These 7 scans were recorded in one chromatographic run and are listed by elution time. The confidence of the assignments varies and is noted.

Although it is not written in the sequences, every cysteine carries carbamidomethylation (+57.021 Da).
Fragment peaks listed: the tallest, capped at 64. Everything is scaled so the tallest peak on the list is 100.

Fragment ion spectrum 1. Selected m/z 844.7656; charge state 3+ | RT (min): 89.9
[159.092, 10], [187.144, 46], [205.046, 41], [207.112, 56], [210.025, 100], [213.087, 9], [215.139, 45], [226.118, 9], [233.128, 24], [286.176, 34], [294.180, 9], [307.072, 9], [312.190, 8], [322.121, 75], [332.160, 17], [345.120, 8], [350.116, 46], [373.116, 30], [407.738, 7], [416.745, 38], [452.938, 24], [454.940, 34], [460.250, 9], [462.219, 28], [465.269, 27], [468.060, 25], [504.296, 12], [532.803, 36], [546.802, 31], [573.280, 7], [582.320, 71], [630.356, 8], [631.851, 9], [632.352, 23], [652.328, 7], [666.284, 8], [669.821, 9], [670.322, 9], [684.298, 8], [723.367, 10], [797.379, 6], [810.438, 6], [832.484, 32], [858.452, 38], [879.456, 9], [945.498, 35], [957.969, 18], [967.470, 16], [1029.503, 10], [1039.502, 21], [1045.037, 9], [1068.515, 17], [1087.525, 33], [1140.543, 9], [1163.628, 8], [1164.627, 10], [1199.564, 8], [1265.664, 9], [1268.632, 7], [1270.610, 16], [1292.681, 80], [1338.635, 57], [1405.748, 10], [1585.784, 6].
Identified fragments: 462.219 = y(4)+, 967.470 = y(9)+, 1068.515 = y(10)+, 1199.564 = y(11)+, 1270.610 = y(12)+, 504.296 = b(4)+, 832.484 = b(7)+, 416.745 = b(7)++, 465.269 = b(8)++, 546.802 = b(9)++, 1163.628 = b(10)+, 582.320 = b(10)++, 631.851 = b(11)++, 1585.784 = y(15)-H2O+, 407.738 = b(7)-H2O++, 332.160 = int. PYA, 1164.627 = b(10)+ iso1
Proposed peptides:
1) RLPHLTNPYAVAMTSYALAN[+0.9840]AEK, leaning

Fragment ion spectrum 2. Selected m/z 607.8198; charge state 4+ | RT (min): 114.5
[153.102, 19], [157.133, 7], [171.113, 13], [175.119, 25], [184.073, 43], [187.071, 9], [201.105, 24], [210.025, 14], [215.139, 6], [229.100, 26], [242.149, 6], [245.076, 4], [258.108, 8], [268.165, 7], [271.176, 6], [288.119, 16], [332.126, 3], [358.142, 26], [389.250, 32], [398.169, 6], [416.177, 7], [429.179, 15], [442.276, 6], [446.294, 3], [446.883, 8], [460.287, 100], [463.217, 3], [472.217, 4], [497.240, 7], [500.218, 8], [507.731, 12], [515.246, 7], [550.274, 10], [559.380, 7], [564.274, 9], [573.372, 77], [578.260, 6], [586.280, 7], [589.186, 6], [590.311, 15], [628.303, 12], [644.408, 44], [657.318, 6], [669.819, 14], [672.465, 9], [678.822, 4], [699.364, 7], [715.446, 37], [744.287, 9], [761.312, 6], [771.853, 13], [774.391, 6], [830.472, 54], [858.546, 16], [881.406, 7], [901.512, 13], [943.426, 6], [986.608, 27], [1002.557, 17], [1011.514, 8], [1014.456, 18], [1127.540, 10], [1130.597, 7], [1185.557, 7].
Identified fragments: 175.119 = y(1)+, 389.250 = y(3)+, 460.287 = y(4)+, 573.372 = y(5)+, 644.408 = y(6)+, 715.446 = y(7)+, 830.472 = y(8)+, 901.512 = y(9)+, 1002.557 = y(10)+, 171.113 = b(2)+, 268.165 = b(3)+, 271.176 = y(2)-NH3+, 442.276 = y(4)-H2O+, 153.102 = b(2)-H2O+, 187.071 = int. AD, 201.105 = int. PM-CO, 215.139 = int. TL, 229.100 = int. PM, 242.149 = int. IQ, 245.076 = int. ED, 258.108 = int. ADA, 288.119 = int. TAD, 332.126 = int. MEA, 358.142 = int. PME, 416.177 = int. QTAD, 429.179 = int. PMEA, 500.218 = int. PMEAA
Proposed peptides:
1) GLPMEAAEDKAAIQTADAALATLR isolated at M+1, confident
Intensity explained: 63%; Source protein: Apolipoprotein B-100 (LOC106571178, A0A1S3M854); Protein's organism: Salmo salar; Order taken from the database: G1-L2, M4-Q14, T22-L23

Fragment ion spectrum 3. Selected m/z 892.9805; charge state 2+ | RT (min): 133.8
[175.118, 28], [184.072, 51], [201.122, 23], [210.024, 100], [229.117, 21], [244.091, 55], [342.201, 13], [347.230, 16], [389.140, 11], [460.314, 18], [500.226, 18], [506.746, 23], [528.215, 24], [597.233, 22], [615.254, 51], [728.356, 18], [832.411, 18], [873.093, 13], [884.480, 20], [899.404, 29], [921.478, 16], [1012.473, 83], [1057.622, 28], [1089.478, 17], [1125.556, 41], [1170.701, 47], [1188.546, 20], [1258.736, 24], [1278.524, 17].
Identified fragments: 347.230 = y(3)+, 460.314 = y(4)+, 1057.622 = y(10)+, 1170.701 = y(11)+, 244.091 = b(2)+, 528.215 = b(4)+, 615.254 = b(5)+, 899.404 = b(8)+, 1012.473 = b(9)+, 506.746 = b(9)++, 1125.556 = b(10)+, 597.233 = b(5)-H2O+, 500.226 = a(4)+, 884.480 = parent-NH3++, 201.122 = int. SL
Proposed peptides:
1) [+27.9949]-SQFHSLGNLIAELSLK, tentative
2) S[+27.9949]QFHSLGNLIAELSLK, doubtful
These differ only in where the modification sits.

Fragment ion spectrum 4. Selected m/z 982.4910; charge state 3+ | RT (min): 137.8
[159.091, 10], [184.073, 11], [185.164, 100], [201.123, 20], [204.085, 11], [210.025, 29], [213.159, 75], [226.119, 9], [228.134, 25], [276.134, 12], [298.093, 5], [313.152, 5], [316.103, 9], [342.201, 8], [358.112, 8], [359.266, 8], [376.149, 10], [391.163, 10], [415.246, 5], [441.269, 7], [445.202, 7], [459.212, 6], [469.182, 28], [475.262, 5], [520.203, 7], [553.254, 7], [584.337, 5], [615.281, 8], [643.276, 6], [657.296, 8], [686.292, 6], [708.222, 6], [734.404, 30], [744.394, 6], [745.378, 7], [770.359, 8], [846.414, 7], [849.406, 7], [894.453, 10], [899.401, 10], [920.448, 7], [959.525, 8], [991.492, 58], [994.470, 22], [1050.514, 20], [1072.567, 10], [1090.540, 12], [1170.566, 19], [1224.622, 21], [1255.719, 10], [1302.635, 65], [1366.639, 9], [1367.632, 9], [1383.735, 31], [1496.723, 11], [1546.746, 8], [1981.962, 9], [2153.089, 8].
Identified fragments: 359.266 = y(3)+, 734.404 = y(6)+, 894.453 = y(7)+, 991.492 = y(8)+, 1090.540 = y(9)+, 1302.635 = y(11)+, 1496.723 = y(13)+, 920.448 = y(16)++, 1050.514 = y(18)++, 1366.639 = y(23)++, 213.159 = b(2)+, 441.269 = b(4)+, 1072.567 = y(9)-H2O+, 1170.566 = y(20)-NH3++, 185.164 = a(2)+, 276.134 = int. FQ, 342.201 = int. LLD, 376.149 = int. PYD, 391.163 = int. DFQ, 520.203 = int. DFQE
Proposed peptides:
1) VLLDFQELFDVEGHPDVPCPYDVLK isolated at M+1, fairly confident
Intensity explained: 55%; Source protein: Mannan-binding lectin serine protease 2 isoform X1 (masp2, A0A1S3MEE3); Protein's organism: Salmo salar; Order taken from the database: V1-L2, L3-D4, F5-E7, L8-F9, D10-E12, G13-H14, P15-D16, P20-D22, V23-K25

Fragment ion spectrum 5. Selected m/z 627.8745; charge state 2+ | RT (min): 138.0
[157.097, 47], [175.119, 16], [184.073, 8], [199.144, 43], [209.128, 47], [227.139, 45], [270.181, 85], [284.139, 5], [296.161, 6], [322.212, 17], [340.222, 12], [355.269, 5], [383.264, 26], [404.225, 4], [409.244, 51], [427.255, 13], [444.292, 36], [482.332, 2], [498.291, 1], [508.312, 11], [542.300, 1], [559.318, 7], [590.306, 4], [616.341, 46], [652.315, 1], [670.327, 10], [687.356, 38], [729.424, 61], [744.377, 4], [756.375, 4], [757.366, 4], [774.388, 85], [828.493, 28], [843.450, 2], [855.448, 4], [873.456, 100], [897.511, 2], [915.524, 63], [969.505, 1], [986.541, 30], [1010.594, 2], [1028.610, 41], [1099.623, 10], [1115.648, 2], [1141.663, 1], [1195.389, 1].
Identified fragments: 175.119 = y(1)+, 444.292 = y(4)+, 559.318 = y(5)+, 616.341 = y(6)+, 729.424 = y(7)+, 828.493 = y(8)+, 915.524 = y(9)+, 1028.610 = y(10)+, 1115.648 = y(11)+, 227.139 = b(2)+, 340.222 = b(3)+, 427.255 = b(4)+, 897.511 = y(9)-H2O+, 1010.594 = y(10)-H2O+, 209.128 = b(2)-H2O+, 322.212 = b(3)-H2O+, 409.244 = b(4)-H2O+, 508.312 = b(5)-H2O+, 199.144 = a(2)+, 270.181 = int. VLG
Proposed peptides:
1) [+26.0157]-ISLSVLGDVLGR, fairly confident
Intensity explained: 61%; Source protein: Alpha-2-macroglobulin isoform X1 (LOC106612536, A0ABM3FAW8); Protein's organism: Salmo salar; Order taken from the database: V9-G11

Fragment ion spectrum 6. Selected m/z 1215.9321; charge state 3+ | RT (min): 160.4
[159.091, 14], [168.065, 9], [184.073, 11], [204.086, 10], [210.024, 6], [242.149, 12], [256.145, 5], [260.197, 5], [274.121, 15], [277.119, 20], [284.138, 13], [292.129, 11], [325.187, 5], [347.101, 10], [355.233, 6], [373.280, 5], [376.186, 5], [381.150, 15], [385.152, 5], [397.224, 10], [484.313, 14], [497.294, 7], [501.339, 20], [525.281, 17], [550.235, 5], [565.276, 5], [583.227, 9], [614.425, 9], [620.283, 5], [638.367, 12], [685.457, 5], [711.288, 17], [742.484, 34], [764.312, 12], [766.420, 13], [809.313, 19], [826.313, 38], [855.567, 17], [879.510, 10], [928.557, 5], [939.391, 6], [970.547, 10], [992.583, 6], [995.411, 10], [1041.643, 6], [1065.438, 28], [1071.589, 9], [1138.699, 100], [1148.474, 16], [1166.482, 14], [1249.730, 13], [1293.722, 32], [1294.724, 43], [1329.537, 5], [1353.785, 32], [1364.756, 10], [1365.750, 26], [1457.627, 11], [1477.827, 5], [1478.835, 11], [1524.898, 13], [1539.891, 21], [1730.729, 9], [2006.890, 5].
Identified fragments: 260.197 = y(2)+, 373.280 = y(3)+, 501.339 = y(4)+, 614.425 = y(5)+, 685.457 = y(6)+, 742.484 = y(7)+, 855.567 = y(8)+, 1041.643 = y(9)+, 1138.699 = y(10)+, 1353.785 = y(12)+, 1539.891 = y(13)+, 347.101 = b(3)+, 583.227 = b(5)+, 711.288 = b(6)+, 826.313 = b(7)+, 1065.438 = b(10)+, 1166.482 = b(11)+, 1329.537 = b(12)+, 1457.627 = b(13)+, 809.313 = b(14)++, 1730.729 = b(15)+, 939.391 = b(16)++, 484.313 = y(4)-NH3+, 1249.730 = y(11)-NH3+, 1148.474 = b(11)-H2O+, 995.411 = b(17)-NH3++, 242.149 = int. IQ, 256.145 = int. PW-CO, 274.121 = int. CI, 277.119 = int. FE, 284.138 = int. PW, 292.129 = int. YQ, 355.233 = int. IQL, 376.186 = int. FEV, 381.150 = int. HQD, 397.224 = int. PWL, 525.281 = int. QPWL, 550.235 = int. CIFE, 638.367 = int. PWLGAI, 159.091 = Imm-W
Proposed peptides:
1) DCAVHQDPAATYQCIFEVWSQPWLGAIQLIK isolated at M+1, confident
Intensity explained: 70%; Source protein: Cystatin (CYT, B5X6A6); Protein's organism: Salmo salar; Order taken from the database: D1-A3, V4-H5, P8-A10, E17-V18, S20-Q21, I30-K31

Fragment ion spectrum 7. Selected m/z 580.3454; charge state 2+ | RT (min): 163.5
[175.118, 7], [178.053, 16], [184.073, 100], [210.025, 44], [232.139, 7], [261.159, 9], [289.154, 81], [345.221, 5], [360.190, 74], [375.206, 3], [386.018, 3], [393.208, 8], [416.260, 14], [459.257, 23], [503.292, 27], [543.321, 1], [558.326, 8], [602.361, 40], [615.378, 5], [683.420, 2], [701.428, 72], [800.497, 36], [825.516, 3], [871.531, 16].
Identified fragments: 175.118 = y(1)+, 232.139 = y(2)+, 345.221 = y(3)+, 416.260 = y(4)+, 503.292 = y(5)+, 602.361 = y(6)+, 701.428 = y(7)+, 800.497 = y(8)+, 871.531 = y(9)+, 289.154 = b(2)+, 360.190 = b(3)+, 459.257 = b(4)+, 558.326 = b(5)+, 683.420 = y(7)-H2O+, 261.159 = a(2)+
Proposed peptides:
1) [+27.9949]-FLAVVVSALGR, fairly confident
Intensity explained: 70%; Order taken from the database: F1-L2

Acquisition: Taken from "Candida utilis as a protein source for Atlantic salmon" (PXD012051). Species: Salmo salar. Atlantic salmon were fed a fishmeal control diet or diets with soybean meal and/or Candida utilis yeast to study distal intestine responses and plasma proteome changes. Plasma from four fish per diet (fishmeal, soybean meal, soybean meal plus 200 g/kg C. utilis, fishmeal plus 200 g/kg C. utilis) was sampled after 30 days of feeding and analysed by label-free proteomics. Proteolysis was carried out with trypsin. Tandem mass spectra were obtained on Q Exactive.